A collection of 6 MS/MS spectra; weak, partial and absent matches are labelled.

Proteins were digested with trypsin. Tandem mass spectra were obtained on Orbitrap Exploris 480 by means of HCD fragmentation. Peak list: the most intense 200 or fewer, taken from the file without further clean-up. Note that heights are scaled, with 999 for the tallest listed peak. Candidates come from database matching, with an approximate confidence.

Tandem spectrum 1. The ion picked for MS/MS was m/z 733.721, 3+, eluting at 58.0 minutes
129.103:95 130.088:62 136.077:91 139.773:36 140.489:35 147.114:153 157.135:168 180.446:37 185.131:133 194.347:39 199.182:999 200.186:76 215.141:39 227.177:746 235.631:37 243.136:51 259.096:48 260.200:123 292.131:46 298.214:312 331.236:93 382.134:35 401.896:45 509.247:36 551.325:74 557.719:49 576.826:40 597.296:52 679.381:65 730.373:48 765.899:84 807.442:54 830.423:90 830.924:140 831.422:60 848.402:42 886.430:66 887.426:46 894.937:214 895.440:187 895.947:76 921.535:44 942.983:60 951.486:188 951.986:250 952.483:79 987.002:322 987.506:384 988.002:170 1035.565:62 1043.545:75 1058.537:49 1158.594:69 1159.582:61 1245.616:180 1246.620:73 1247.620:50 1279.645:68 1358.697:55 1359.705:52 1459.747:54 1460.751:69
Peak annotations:
129.103: y1-H2O
130.088: y1-NH3
136.077: imm. Y
147.114: y1
157.135: internal-LA-CO
185.131: internal-LA
199.182: a2
200.186: a2 isotope
215.141: internal-TL
227.177: b2
243.136: internal-LE
259.096: internal-EE
260.200: y2
292.131: internal-GYA
298.214: b3
331.236: y3
551.325: y5
679.381: y6
730.373: y13^2
765.899: y14^2
807.442: y7
830.423: y15^2
830.924: y15^2 isotope
831.422: y15^2 2nd isotope
886.430: y16-NH3^2
894.937: y16^2
895.440: y16^2 isotope
895.947: y16^2 2nd isotope
951.486: y17^2
951.986: y17^2 isotope
952.483: y17^2 2nd isotope
987.002: y18^2
987.506: y18^2 isotope
988.002: y18^2 2nd isotope
1043.545: y19^2
1158.594: y10
1245.616: y11
1246.620: y11 isotope
1247.620: y11 2nd isotope
1279.645: b12
1358.697: y12
1359.705: y12 isotope
1459.747: y13
1460.751: y13 isotope
Candidates: {"LLALEEATLSTDLQQGYALK + a sodium ion in place of a proton (+21.982 Da) (site open)": "90%"}

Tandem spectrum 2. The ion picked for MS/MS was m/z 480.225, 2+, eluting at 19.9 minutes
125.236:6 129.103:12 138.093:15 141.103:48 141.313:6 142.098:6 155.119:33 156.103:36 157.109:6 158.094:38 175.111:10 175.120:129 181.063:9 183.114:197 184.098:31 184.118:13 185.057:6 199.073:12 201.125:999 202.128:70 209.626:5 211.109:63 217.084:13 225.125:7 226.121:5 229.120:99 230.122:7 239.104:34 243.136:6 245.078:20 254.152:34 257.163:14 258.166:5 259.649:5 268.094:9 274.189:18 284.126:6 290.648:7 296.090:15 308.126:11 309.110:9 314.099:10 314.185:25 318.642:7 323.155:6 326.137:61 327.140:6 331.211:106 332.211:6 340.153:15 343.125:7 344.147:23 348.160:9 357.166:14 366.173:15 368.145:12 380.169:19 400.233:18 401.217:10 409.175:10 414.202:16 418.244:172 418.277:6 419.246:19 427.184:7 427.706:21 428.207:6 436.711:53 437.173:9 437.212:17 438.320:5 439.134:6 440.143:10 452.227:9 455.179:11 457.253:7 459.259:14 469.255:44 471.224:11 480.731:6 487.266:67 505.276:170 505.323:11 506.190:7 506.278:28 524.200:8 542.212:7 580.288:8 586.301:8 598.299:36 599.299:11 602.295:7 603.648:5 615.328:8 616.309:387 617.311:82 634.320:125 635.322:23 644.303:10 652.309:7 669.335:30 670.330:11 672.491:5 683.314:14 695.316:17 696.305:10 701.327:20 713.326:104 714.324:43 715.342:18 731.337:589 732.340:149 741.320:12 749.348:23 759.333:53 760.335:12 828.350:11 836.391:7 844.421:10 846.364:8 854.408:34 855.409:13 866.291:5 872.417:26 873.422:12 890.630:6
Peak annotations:
157.109: y1-H2O
158.094: y1-NH3
175.120: y1
181.063: internal-E[Dehydrated]S-H2O
199.073: internal-E[Dehydrated]S
201.125: a2
202.128: a2 isotope
209.626: y4^2
211.109: b2-H2O
229.120: b2
230.122: b2 isotope
257.163: y2-NH3
258.166: y2-NH3 isotope
274.189: y2
296.090: internal-DE[Dehydrated]S-H2O
314.099: internal-DE[Dehydrated]S
314.185: y3-NH3
326.137: b3-H2O
327.140: b3-H2O isotope
331.211: y3
340.153: internal-LDE[Dehydrated]
343.125: internal-E[Dehydrated]SSG
344.147: b3
357.166: y7-H2O^2
366.173: y7^2
400.233: y4-H2O
401.217: y4-NH3
414.202: y8-NH3^2
418.244: y4
419.246: y4 isotope
427.184: a4
437.173: b4-H2O
455.179: b4
471.224: p-H2O^2
487.266: y5-H2O
505.276: y5
506.278: y5 isotope
524.200: b5-H2O
542.212: b5
598.299: y6-H2O
599.299: y6-H2O isotope
616.309: y6
617.311: y6 isotope
713.326: y7-H2O
714.324: y7-H2O isotope
731.337: y7
732.340: y7 isotope
844.421: y8
Candidates: {"DLDE[Dehydrated]SSGVR": "55%", "DLD[Dehydrated]ESSGVR": "20%", "DLDES[Dehydrated]SGVR": "15%"}
Same sequence; the site is what is uncertain.

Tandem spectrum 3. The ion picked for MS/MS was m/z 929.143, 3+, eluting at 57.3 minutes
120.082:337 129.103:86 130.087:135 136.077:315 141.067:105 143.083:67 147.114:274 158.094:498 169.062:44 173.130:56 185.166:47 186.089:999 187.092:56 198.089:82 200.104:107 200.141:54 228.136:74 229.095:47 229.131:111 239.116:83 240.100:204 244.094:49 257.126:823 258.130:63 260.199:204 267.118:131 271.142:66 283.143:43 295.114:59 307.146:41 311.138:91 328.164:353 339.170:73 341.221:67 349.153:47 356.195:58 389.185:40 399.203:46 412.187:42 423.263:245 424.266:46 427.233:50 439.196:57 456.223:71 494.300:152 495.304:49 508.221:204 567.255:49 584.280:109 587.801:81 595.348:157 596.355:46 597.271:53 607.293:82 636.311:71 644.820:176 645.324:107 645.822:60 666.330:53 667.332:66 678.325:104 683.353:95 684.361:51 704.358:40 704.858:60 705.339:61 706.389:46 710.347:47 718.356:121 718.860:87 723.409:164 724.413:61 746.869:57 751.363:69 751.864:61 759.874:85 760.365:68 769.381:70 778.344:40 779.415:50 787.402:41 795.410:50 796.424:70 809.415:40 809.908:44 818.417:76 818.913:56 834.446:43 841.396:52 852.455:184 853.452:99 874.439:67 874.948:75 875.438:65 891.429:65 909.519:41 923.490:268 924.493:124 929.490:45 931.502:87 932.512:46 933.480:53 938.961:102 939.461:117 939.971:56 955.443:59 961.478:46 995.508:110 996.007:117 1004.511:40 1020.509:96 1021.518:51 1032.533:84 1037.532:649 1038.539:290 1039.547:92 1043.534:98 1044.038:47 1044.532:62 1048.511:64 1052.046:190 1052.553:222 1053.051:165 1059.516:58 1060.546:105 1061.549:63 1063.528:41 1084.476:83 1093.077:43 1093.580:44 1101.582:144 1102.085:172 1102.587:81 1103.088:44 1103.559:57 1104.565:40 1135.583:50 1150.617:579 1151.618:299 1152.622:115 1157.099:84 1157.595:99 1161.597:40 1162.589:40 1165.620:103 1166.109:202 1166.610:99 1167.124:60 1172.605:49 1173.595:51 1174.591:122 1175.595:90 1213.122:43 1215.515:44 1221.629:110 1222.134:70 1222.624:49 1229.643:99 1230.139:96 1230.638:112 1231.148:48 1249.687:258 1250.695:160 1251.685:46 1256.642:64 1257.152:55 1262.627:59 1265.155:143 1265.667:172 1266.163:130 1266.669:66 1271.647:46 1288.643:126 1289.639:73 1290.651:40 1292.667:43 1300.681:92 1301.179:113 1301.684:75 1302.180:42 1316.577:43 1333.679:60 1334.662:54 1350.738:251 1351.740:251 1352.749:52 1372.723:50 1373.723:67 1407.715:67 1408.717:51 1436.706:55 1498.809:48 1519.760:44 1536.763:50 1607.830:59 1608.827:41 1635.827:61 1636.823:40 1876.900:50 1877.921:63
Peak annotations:
120.082: imm. F
129.103: y1-H2O
130.087: y1-NH3
136.077: imm. Y
143.083: internal-AA
147.114: y1
158.094: a2
169.062: b2-NH3
186.089: b2
187.092: b2 isotope
200.104: internal-AQ
200.141: internal-QV-CO
228.136: internal-QV
229.095: internal-NN
229.131: a3
239.116: b3-H2O
240.100: b3-NH3
257.126: b3
258.130: b3 isotope
260.199: y2
271.142: internal-AAQ
311.138: b4-NH3
328.164: b4
341.221: internal-QVL
356.195: internal-QQV
399.203: internal-AAQQ
423.263: y3
424.266: y3 isotope
427.233: internal-AQQV
439.196: b5-NH3
456.223: b5
494.300: y4
495.304: y4 isotope
567.255: b6-NH3
584.280: b6
595.348: y5
596.355: y5 isotope
666.330: b7-NH3
683.353: b7
684.361: b7 isotope
706.389: y6-NH3
723.409: y6
724.413: y6 isotope
779.415: b8-NH3
834.446: y7-H2O
852.455: y7
853.452: y7 isotope
909.519: b9
923.490: y8
924.493: y8 isotope
938.961: y16^2
939.461: y16^2 isotope
939.971: y16^2 2nd isotope
995.508: y17^2
996.007: y17^2 isotope
1020.509: y9-NH3
1021.518: y9-NH3 isotope
1037.532: y9
1038.539: y9 isotope
1039.547: y9 2nd isotope
1052.046: y18^2
1052.553: y18^2 isotope
1053.051: y18^2 2nd isotope
1060.546: b10
1061.549: b10 isotope
1093.077: y19-NH3^2
1093.580: y19-NH3^2 isotope
1101.582: y19^2
1102.085: y19^2 isotope
1102.587: y19^2 2nd isotope
1103.088: y19^2 3rd isotope
1150.617: y10
1151.618: y10 isotope
1152.622: y10 2nd isotope
1157.099: y20-NH3^2
1157.595: y20-NH3^2 isotope
1165.620: y20^2
1174.591: b11
1175.595: b11 isotope
1229.643: y21^2
1230.139: y21^2 isotope
1230.638: y21^2 2nd isotope
1231.148: y21^2 3rd isotope
1249.687: y11
1250.695: y11 isotope
1256.642: y22-NH3^2
1257.152: y22-NH3^2 isotope
1265.155: y22^2
1265.667: y22^2 isotope
1266.163: y22^2 2nd isotope
1266.669: y22^2 3rd isotope
1288.643: b12
1289.639: b12 isotope
1290.651: b12 2nd isotope
1300.681: y23^2
1301.179: y23^2 isotope
1301.684: y23^2 2nd isotope
1302.180: y23^2 3rd isotope
1350.738: y12
1351.740: y12 isotope
1352.749: y12 2nd isotope
1536.763: b14
1607.830: a15
1608.827: a15 isotope
1635.827: b15
1636.823: b15 isotope
Candidates: {"NAAAQQVLLENNFTVINAEQTAYLK plus a sodium ion in place of a proton (+21.982 Da), site not determined": "90%"}

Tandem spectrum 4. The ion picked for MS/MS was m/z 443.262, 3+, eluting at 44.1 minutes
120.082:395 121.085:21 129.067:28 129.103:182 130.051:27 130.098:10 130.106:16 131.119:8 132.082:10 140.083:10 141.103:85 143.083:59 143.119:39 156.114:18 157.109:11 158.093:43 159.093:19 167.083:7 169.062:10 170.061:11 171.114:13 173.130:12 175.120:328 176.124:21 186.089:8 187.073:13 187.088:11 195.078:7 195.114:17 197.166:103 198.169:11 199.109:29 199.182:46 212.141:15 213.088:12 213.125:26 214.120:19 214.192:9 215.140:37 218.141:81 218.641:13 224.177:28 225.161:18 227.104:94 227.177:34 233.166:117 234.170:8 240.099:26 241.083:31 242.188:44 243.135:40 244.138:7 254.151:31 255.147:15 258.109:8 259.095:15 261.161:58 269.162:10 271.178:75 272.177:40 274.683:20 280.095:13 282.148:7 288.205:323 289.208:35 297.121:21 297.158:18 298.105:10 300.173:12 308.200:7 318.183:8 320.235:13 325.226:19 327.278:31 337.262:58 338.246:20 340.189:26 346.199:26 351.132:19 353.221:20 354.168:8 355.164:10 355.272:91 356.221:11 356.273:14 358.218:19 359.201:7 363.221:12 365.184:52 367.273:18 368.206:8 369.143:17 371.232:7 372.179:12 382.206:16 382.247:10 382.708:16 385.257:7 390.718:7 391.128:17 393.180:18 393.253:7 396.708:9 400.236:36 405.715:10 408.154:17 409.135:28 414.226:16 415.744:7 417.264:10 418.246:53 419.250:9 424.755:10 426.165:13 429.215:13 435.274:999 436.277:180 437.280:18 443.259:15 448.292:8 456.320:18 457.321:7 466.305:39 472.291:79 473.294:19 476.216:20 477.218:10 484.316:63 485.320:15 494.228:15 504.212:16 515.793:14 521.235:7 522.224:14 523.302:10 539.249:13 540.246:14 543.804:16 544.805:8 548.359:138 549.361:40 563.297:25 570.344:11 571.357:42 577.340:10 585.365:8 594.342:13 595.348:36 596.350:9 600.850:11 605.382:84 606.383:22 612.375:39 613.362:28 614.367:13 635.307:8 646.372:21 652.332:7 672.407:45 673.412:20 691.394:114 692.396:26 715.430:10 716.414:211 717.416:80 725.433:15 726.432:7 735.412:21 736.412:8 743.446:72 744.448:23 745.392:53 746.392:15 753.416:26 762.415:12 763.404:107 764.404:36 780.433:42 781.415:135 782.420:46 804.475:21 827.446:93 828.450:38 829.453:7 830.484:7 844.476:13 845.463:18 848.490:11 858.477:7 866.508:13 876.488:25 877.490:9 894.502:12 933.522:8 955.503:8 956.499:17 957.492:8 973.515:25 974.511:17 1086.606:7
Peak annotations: no assignments
Candidates: no peptide assigned

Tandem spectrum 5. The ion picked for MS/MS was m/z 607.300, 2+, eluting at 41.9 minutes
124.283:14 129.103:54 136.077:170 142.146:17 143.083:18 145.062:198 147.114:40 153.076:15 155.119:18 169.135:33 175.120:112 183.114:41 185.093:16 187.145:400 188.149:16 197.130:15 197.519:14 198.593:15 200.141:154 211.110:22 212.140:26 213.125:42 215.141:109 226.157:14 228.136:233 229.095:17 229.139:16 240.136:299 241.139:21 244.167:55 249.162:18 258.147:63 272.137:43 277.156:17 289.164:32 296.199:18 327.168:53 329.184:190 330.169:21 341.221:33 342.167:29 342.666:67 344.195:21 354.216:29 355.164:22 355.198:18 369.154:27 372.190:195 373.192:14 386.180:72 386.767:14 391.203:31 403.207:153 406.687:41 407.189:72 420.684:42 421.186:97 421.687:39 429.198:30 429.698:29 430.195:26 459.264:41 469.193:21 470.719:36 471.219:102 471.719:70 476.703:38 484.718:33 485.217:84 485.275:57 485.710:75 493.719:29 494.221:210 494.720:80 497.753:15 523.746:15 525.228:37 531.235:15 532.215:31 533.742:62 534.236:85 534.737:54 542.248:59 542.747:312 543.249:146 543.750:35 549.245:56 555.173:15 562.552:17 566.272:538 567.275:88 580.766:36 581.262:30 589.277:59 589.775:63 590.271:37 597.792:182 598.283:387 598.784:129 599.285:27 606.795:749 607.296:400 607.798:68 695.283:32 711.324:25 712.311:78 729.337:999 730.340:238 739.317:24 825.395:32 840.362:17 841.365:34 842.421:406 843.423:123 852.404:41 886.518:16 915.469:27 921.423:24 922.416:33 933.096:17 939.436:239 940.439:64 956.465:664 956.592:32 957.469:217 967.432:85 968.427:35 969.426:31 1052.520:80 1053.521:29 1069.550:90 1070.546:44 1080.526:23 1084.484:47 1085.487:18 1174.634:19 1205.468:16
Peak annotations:
136.077: imm. Y
145.062: b1
175.120: y1
200.141: internal-IN-CO
228.136: internal-IN
229.095: internal-NN
229.139: internal-IN isotope
240.136: b2-H2O
241.139: b2-H2O isotope
249.162: internal-LY-CO
258.147: b2
272.137: y2-NH3
277.156: internal-LY
289.164: y2
341.221: internal-INL
344.195: a3
355.164: b3-NH3
372.190: b3
373.192: b3 isotope
386.180: y3-NH3
391.203: internal-NLY
403.207: y3
485.275: b4
549.245: y4-NH3
566.272: y4
567.275: y4 isotope
712.311: y5-NH3
729.337: y5
730.340: y5 isotope
825.395: y6-NH3
842.421: y6
843.423: y6 isotope
939.436: y7-NH3
940.439: y7-NH3 isotope
956.465: y7
957.469: y7 isotope
1052.520: y8-NH3
1053.521: y8-NH3 isotope
1069.550: y8
1070.546: y8 isotope
Candidates: {"[Carbamyl]-TINLYYNNR": "90%"}

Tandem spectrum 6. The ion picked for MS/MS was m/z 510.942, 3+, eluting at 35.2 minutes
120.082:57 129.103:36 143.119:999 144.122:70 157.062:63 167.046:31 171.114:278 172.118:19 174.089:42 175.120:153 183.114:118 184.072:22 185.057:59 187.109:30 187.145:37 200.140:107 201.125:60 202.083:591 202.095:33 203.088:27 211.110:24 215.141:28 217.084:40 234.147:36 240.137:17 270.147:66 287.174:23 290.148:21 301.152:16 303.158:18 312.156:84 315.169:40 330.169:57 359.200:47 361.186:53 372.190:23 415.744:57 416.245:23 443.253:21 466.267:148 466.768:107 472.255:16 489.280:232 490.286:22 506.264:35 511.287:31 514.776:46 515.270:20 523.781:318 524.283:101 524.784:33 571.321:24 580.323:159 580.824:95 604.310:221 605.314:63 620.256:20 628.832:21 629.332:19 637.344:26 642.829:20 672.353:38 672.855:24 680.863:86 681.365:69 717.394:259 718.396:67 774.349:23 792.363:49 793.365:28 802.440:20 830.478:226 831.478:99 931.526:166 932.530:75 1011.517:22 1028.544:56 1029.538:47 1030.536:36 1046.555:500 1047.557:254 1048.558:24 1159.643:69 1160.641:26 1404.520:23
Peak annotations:
143.119: a2
144.122: a2 isotope
171.114: b2
172.118: b2 isotope
174.089: internal-SN-CO
175.120: y1
184.072: internal-SN-H2O
187.109: internal-VS
187.145: internal-TL-CO
200.140: internal-KA
202.083: internal-SN
203.088: internal-SN isotope
215.141: internal-TL
217.084: internal-N[Deamidated]T
240.137: b3-H2O
290.148: y2
301.152: internal-VSN
312.156: internal-IN[Deamidated]T-H2O
315.169: internal-SNI
330.169: internal-IN[Deamidated]T
359.200: y6^2
361.186: y3
372.190: b4
415.744: y7^2
416.245: y7^2 isotope
443.253: internal-IN[Deamidated]TL
466.267: y8^2
466.768: y8^2 isotope
472.255: y4-NH3
489.280: y4
490.286: y4 isotope
514.776: y9-H2O^2
515.270: y9-NH3^2
523.781: y9^2
524.283: y9^2 isotope
524.784: y9^2 2nd isotope
571.321: y10-H2O^2
580.323: y10^2
580.824: y10^2 isotope
604.310: y5
605.314: y5 isotope
628.832: y11-NH3^2
629.332: y11-NH3^2 isotope
637.344: y11^2
672.353: y12-NH3^2
672.855: y12-NH3^2 isotope
680.863: y12^2
681.365: y12^2 isotope
717.394: y6
718.396: y6 isotope
830.478: y7
831.478: y7 isotope
931.526: y8
932.530: y8 isotope
1028.544: y9-H2O
1046.555: y9
1047.557: y9 isotope
1048.558: y9 2nd isotope
1159.643: y10
1160.641: y10 isotope
Candidates: {"AVSNIN[Deamidated]TLLDKADR": "99%"}